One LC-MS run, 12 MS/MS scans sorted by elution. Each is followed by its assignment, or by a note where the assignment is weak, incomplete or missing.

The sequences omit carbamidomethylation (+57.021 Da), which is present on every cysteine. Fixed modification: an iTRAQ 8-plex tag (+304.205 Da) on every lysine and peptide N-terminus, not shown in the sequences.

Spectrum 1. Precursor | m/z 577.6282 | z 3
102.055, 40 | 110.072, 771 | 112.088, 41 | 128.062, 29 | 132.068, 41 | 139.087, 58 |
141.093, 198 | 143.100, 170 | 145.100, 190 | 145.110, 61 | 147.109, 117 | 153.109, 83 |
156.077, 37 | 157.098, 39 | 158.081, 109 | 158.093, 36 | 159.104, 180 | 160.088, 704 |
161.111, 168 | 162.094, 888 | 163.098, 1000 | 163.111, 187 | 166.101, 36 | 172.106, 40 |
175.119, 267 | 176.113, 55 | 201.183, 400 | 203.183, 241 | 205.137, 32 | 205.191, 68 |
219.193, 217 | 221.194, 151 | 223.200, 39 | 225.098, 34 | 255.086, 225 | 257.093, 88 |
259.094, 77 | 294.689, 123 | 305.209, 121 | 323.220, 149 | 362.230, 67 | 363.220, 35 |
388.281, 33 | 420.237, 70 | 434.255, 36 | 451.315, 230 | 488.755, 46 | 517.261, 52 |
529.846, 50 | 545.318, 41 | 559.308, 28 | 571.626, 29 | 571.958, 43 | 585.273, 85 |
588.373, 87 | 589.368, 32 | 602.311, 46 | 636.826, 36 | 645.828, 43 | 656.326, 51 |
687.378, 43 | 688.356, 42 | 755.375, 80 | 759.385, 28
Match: no peptide assigned

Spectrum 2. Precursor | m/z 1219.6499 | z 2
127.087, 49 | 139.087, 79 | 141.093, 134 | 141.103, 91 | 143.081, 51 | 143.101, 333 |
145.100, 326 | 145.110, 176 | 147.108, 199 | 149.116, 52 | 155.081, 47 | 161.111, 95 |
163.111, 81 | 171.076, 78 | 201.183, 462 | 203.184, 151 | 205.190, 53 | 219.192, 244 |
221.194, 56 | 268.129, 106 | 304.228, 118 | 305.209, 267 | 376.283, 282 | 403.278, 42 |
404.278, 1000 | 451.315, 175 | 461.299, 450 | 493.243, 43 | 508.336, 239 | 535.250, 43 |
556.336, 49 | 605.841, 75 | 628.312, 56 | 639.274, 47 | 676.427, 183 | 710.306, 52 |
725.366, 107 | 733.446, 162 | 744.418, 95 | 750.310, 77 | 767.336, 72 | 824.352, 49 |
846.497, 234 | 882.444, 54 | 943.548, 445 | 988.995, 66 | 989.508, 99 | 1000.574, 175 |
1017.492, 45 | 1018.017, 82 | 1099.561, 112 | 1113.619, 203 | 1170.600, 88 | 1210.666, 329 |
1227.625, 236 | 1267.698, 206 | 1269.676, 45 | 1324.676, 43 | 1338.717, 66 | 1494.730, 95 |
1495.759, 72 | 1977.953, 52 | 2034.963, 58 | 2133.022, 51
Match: TGPP(ox)GPSGISGPP(ox)GPP(ox)GPAGK
Est. probability: 65%
Other possibilities: something else - 35%
Peak annotations:
268.129,GPP(ox) internal
305.209,cleaved tag
451.315,y1
508.336,y2
535.250,PP(ox)GPP(ox)G internal
605.841,y10++
676.427,y4
733.446,y5
846.497,y6
943.548,y7
1000.574,y8
1113.619,y9
1210.666,y10
1267.698,y11
1495.759,b14

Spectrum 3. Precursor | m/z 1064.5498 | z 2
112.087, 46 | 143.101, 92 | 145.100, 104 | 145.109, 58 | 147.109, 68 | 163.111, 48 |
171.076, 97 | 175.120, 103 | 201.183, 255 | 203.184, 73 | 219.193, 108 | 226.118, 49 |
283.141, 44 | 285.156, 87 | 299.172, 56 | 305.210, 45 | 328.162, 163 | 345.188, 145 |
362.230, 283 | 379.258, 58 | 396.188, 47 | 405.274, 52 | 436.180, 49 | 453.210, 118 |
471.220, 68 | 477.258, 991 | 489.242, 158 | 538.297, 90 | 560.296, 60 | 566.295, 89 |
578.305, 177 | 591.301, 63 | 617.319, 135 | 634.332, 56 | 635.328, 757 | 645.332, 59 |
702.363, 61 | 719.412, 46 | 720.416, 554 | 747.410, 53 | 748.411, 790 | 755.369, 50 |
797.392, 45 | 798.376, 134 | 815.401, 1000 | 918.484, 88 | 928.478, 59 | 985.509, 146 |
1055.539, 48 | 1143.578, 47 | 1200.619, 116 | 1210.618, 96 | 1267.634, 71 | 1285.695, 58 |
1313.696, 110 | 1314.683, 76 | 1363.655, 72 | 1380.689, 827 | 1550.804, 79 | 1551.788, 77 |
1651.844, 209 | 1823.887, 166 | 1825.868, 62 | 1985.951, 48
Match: GDTGLP(ox)GPQGIP(ox)GGVGSP(ox)GR
Est. probability: 75%
Other possibilities: something else - 25%
Peak annotations:
112.087,immonium R-NH3
171.076,P(ox)G internal
175.120,y1
226.118,PQ internal
283.141,GPQ internal
299.172,QGI internal
328.162,y3-NH3
345.188,y3
362.230,b1
396.188,P(ox)GPQ internal
453.210,P(ox)GPQG internal
471.220,P(ox)GGVGS internal
477.258,b2
489.242,y5
560.296,b3-H2O
566.295,P(ox)GPQGI internal
578.305,b3
617.319,b4-H2O
634.332,y14++
635.328,b4
645.332,y7
702.363,y8
720.416,a5
748.411,b5
797.392,y9-H2O
798.376,y9-NH3
815.401,y9
918.484,b7
928.478,y10
985.509,y11
1055.539,precursor-H2O++
1143.578,b9
1200.619,b10
1210.618,y13
1267.634,y14
1313.696,b11
1363.655,y15-NH3
1380.689,y15
1550.804,y17
1651.844,y18

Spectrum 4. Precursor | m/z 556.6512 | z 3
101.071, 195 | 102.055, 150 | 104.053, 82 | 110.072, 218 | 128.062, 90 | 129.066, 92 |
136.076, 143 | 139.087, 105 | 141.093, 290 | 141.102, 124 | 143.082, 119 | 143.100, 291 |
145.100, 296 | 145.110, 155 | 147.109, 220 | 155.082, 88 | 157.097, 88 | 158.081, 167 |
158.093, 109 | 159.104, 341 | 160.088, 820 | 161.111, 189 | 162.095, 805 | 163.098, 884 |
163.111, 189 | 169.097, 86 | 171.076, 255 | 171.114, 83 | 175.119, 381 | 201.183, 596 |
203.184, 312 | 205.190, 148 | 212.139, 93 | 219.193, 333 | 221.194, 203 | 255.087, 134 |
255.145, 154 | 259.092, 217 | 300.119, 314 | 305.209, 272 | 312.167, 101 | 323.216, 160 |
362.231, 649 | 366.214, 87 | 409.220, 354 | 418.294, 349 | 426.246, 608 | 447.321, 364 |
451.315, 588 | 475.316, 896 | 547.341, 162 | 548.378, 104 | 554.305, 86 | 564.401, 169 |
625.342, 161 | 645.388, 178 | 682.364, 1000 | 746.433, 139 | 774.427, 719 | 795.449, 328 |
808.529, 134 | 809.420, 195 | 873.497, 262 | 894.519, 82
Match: GLP(ox)GEVLGAQPGPR
Est. probability: 75%
Other possibilities: something else - 25%
Peak annotations:
101.071,immonium Q
102.055,immonium E
158.093,y1-NH3
175.119,y1
255.145,y2-NH3
300.119,P(ox)GE internal
312.167,y3-NH3
362.231,b1
409.220,y4-NH3
426.246,y4
447.321,a2
475.316,b2
554.305,y5
625.342,y6
645.388,b4
682.364,y7
746.433,a5
774.427,b5
795.449,y8
873.497,b6
894.519,y9

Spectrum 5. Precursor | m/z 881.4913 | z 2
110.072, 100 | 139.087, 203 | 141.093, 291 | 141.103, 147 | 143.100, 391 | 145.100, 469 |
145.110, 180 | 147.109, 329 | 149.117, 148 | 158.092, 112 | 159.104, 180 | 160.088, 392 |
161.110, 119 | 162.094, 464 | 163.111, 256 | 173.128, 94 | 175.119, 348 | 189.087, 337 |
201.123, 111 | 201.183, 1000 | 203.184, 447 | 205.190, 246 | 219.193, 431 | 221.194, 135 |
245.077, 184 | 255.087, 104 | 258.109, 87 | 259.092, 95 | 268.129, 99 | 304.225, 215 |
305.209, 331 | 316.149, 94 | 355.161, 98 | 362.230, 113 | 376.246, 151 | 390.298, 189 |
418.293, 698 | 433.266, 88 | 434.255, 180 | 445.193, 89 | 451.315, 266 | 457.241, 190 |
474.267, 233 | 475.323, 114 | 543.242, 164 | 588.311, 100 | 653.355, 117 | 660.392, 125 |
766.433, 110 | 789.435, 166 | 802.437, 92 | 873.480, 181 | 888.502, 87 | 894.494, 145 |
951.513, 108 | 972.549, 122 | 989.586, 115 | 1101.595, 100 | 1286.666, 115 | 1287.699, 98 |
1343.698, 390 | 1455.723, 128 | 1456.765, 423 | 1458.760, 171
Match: LGGQEVATLNPTTR at M+1
Est. probability: 99%
Monoisotopic mass: 1759.9735 Da
Species: Homo sapiens
Peak annotations:
158.092,y1-NH3
175.119,y1
390.298,a1
418.293,b1
457.241,y4-NH3
474.267,y4
475.323,b2
588.311,y5
660.392,b4
789.435,b5
802.437,y7
873.480,y8
888.502,b6
972.549,y9
1101.595,y10
1286.666,y12
1287.699,b10
1343.698,y13

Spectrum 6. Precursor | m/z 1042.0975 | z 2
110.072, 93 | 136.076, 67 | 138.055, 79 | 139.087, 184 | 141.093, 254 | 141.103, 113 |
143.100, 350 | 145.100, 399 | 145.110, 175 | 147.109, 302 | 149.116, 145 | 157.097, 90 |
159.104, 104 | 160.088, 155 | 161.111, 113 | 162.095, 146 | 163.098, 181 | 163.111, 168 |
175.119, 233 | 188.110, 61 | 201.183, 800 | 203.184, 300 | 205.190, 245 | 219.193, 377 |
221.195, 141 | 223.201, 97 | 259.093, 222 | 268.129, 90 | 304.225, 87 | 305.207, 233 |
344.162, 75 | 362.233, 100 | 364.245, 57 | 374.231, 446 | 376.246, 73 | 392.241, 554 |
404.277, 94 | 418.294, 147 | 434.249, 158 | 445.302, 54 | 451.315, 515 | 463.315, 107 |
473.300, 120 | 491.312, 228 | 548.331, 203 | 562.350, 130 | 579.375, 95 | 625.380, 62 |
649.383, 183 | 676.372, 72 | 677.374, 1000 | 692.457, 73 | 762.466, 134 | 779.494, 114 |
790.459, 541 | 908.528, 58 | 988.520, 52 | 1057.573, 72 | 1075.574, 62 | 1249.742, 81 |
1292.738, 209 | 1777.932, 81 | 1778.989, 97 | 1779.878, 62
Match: SVGELPSTVESLQK at M+1
Est. probability: 99%
Monoisotopic mass: 2081.1830 Da
Species: Homo sapiens
Peak annotations:
364.245,a1
392.241,b1
451.315,y1
463.315,a2
473.300,b2-H2O
491.312,b2
548.331,b3
562.350,y2-NH3
579.375,y2
649.383,a4
677.374,b4
692.457,y3
762.466,y4-NH3
779.494,y4
790.459,b5
908.528,y5
1057.573,b8-H2O
1075.574,b8
1292.738,y9

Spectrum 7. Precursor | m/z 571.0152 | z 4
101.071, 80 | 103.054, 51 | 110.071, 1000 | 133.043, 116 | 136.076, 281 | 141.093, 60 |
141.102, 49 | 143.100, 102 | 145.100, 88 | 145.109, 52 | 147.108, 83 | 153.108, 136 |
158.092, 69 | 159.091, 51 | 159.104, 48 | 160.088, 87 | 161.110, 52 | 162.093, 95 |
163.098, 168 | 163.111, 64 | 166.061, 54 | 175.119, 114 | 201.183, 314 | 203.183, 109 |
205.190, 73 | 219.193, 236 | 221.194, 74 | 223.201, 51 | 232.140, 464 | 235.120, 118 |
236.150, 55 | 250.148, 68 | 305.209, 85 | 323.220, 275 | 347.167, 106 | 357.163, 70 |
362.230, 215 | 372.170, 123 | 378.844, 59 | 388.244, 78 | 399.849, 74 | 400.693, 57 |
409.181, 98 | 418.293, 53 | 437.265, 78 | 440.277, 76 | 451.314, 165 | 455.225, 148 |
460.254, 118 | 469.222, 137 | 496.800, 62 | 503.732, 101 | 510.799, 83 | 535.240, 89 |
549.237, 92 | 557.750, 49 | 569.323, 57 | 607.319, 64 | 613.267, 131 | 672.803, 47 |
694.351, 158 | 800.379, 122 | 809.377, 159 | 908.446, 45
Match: GHGEDHCQFVDSFLDGR at M+1
Est. probability: 99%
Monoisotopic mass: 2279.0332 Da
Species: Homo sapiens
Peak annotations:
101.071,immonium Q
110.071,immonium H
133.043,immonium C(cam)
158.092,y1-NH3
175.119,y1
232.140,y2
250.148,b2++
305.209,cleaved tag
347.167,y3
362.230,b1
400.693,b5++
409.181,b8+++
460.254,y4
469.222,b6++
549.237,b7++
607.319,y5
613.267,b8++
694.351,y6
800.379,b5
809.377,y7
908.446,y8

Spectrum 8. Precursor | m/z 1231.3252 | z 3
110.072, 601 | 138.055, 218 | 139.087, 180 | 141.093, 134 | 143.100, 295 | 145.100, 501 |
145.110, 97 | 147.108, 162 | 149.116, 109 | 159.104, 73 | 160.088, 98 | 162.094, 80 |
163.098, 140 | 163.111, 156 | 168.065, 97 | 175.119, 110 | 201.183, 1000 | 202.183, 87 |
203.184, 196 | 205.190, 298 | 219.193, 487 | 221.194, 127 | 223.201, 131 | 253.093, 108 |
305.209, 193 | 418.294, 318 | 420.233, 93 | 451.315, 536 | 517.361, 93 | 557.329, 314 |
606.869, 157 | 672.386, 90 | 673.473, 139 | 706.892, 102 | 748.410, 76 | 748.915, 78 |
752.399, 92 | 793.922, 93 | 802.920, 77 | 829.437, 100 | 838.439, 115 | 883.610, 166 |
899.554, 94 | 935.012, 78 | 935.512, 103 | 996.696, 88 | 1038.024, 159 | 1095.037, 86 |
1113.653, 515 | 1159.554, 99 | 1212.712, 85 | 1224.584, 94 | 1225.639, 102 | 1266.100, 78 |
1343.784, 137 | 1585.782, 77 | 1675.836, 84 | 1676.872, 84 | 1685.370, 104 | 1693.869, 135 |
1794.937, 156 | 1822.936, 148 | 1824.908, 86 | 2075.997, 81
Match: LVRPEVDVMCTAFHDNEETFLKK at M+1
Est. probability: 99%
Monoisotopic mass: 3689.9678 Da
Species: Homo sapiens
Peak annotations:
110.072,immonium H
253.093,HD internal
305.209,cleaved tag
418.294,b1
451.315,y1
517.361,b2
557.329,b7++
606.869,b8++
672.386,b9++
752.399,b10++
793.922,b11-H2O++
802.920,b11++
829.437,b12-H2O++
838.439,b12++
883.610,y2
899.554,b5
935.012,y10++
935.512,y10++ 13C
996.696,y3
1038.024,b15++
1095.037,b16++
1113.653,b7
1159.554,b17++
1212.712,b8
1266.100,b19-NH3++
1794.937,a13
1822.936,b13

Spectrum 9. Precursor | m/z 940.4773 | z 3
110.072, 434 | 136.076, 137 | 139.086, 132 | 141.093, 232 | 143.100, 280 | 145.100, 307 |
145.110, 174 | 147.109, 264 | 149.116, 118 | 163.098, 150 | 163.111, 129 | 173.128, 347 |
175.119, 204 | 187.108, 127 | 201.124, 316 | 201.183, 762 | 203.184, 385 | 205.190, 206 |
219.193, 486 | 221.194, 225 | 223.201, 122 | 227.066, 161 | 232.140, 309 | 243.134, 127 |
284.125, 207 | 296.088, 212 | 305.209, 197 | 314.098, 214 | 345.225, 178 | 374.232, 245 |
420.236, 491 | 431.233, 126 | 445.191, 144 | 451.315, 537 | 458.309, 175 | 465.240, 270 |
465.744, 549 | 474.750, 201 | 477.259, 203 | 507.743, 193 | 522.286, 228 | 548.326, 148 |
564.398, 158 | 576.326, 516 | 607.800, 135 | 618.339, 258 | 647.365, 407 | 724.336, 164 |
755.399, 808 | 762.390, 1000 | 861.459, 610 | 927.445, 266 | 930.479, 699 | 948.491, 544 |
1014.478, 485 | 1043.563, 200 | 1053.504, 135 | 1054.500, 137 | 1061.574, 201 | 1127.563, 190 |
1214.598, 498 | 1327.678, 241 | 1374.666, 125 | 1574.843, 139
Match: DGVADVSIEDSVISLSGDHCIIGR at M+1
Est. probability: 99%
Monoisotopic mass: 2817.4121 Da
Species: Homo sapiens
Peak annotations:
110.072,immonium H
173.128,SI-CO internal
175.119,y1
187.108,VS internal
201.124,SI internal
232.140,y2
243.134,IE internal
345.225,y3
420.236,b1
445.191,SIED internal
458.309,y4
477.259,b2
507.743,y9++
548.326,a3
576.326,b3
607.800,y11++
618.339,y5
647.365,b4
755.399,y6
762.390,b5
861.459,b6
927.445,y8
930.479,b7-H2O
948.491,b7
1014.478,y9
1043.563,b8-H2O
1061.574,b8
1127.563,y10
1214.598,y11
1327.678,y12
1374.666,b11-H2O

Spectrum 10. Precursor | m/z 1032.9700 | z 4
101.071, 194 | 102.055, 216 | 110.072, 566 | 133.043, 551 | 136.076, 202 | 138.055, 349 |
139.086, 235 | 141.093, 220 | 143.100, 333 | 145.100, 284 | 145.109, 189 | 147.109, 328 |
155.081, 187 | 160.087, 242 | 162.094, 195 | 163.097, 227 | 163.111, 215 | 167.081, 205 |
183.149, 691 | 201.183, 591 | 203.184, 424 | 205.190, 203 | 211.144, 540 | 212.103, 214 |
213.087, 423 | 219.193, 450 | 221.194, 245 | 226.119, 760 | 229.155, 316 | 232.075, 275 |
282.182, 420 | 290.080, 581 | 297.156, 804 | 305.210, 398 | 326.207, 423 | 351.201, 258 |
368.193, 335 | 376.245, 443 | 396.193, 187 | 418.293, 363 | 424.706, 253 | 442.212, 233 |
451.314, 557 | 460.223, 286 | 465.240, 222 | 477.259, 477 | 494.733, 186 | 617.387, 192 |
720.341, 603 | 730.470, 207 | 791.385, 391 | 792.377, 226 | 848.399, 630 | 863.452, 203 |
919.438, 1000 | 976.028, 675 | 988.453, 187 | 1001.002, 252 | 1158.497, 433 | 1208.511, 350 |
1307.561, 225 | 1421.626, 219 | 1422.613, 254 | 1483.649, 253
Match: GDQDAGACEVNPLACLPQAAACAPDLPAFSHGGFSHN(deam) at M+1
Est. probability: 90%
Monoisotopic mass: 4126.8515 Da
Species: Homo sapiens
Peak annotations:
101.071,immonium Q
102.055,immonium E
110.072,immonium H
133.043,immonium C(cam)
282.182,PLA internal
297.156,PQA internal
305.210,cleaved tag
368.193,PQAA internal
442.212,PLAC internal
477.259,b2
720.341,b4
791.385,b5
848.399,b6
919.438,b7
1158.497,y11
1208.511,b9
1307.561,b10
1421.626,b11
1483.649,y14

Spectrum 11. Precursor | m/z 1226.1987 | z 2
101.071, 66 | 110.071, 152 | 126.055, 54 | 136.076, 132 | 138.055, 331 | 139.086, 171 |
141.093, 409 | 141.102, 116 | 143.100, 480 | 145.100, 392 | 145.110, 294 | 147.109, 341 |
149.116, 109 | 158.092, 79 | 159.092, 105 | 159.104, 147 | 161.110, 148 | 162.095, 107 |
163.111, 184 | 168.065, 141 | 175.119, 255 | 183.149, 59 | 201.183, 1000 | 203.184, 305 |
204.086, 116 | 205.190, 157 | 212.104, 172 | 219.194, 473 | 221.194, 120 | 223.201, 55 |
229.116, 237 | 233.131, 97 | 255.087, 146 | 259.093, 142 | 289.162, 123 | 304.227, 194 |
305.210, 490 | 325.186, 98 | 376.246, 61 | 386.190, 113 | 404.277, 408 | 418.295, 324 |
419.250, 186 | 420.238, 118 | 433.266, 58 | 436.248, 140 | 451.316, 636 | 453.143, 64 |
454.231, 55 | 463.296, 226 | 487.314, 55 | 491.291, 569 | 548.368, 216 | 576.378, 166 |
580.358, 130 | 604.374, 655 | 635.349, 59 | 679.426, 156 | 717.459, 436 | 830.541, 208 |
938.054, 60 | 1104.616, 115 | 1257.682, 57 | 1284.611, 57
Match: WLLLCNPGLADTIVEK at M+1
Est. probability: 99%
Monoisotopic mass: 2449.3864 Da
Species: Homo sapiens
Peak annotations:
159.092,immonium W
305.210,cleaved tag
451.316,y1
454.231,PGLAD internal
463.296,a1
491.291,b1
576.378,a2
580.358,y2
604.374,b2
679.426,y3
717.459,b3
830.541,b4
1104.616,b6

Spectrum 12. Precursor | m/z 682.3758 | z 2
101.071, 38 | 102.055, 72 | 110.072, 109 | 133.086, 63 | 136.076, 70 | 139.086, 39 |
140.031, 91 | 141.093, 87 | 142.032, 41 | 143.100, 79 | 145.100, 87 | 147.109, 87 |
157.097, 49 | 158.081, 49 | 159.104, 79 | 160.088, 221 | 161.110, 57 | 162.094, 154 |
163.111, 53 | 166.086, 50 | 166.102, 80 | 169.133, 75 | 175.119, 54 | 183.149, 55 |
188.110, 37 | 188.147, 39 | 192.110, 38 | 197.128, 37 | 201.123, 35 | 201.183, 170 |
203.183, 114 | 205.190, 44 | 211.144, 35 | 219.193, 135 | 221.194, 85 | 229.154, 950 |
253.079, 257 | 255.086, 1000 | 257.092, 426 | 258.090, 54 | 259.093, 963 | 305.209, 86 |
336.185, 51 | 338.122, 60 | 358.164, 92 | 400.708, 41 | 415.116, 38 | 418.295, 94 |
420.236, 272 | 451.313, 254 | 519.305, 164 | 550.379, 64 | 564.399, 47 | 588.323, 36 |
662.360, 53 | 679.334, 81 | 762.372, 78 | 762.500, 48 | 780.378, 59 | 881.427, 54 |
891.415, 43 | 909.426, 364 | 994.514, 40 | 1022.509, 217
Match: DVCTELLPL
Est. probability: 99%
Monoisotopic mass: 1362.7372 Da
Species: Homo sapiens
Peptide ends: one end was not made by the enzyme
Peak annotations:
102.055,immonium E
211.144,y2-H2O
229.154,y2
305.209,cleaved tag
420.236,b1
519.305,b2
679.334,b3
762.372,b4-H2O
780.378,b4
881.427,a5
891.415,b5-H2O
909.426,b5
994.514,a6
1022.509,b6

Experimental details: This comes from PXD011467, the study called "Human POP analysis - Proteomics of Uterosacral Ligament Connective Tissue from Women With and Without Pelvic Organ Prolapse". Sample organism: Homo sapiens. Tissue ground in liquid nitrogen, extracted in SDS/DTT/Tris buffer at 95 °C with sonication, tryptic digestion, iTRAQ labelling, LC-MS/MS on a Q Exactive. The sample: material: uterosacral ligament connective tissue. Enzyme used for proteolysis: trypsin. The measurements were made on Q Exactive.